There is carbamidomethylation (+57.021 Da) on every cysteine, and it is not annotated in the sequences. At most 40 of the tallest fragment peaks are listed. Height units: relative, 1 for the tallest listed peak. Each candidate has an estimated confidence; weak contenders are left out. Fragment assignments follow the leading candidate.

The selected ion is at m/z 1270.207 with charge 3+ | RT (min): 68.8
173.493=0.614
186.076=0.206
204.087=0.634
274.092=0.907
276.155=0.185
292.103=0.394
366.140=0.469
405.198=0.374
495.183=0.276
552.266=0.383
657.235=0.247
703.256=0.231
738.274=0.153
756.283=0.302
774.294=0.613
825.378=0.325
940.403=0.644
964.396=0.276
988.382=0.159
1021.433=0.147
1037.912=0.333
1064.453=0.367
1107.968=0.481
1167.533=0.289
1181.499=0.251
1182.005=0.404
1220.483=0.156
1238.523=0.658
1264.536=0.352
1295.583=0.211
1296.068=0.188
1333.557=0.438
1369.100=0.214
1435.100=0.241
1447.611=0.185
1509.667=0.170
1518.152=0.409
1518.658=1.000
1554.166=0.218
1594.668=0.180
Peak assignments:
* 276.155 = y2 +EK
* 405.198 = y3 +E
* 552.266 = y4 +F
* 825.378 = y6 +SW
* 940.403 = y7 +D
* 1167.533 = y9 +NI
* 1295.583 = y10 +Q
* 964.396 = y16(2+)
* 1064.453 = y18(2+) +SL
* 1107.968 = y19(2+) +S
* 1181.499 = y20(2+) +F
* 1238.523 = y21(2+) +N
* 1518.152 = y26(2+)
* 703.256 = b6
* 774.294 = b7 +A
* 1220.483 = b11
* 1333.557 = b12 +I
* 1447.611 = b13 +N
* 1594.668 = b14 +F
* 756.283 = b7-18
* 1264.536 = precursor-17(3+)
* 1182.005 = y20(2+) 13C
* 1518.658 = y26(2+) 13C
Leading candidate: SSYSYDAPSDFINFSSLDDEGDTQNIDSWFEEK
Assignment confidence: 90%
Modified residues: none
Monoisotopic mass: 3807.5860 Da
Explained intensity: 61%
Bond coverage: 15 of 32
Order taken from the database: S1-D6, P8-F11, S16-L17, D18-T23, N25-I26, S28-W29, E32-K33

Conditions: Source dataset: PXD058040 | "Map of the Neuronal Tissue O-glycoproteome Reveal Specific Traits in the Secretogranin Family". The analysed material came from Homo sapiens. Sample details: strain: SH-SY5Y; material: conditioned culture medium (secretome); genotype: wild type; medium: serum-free RPMI. Proteins were subjected to digestion with trypsin. Acquisition: HCD on Orbitrap Fusion.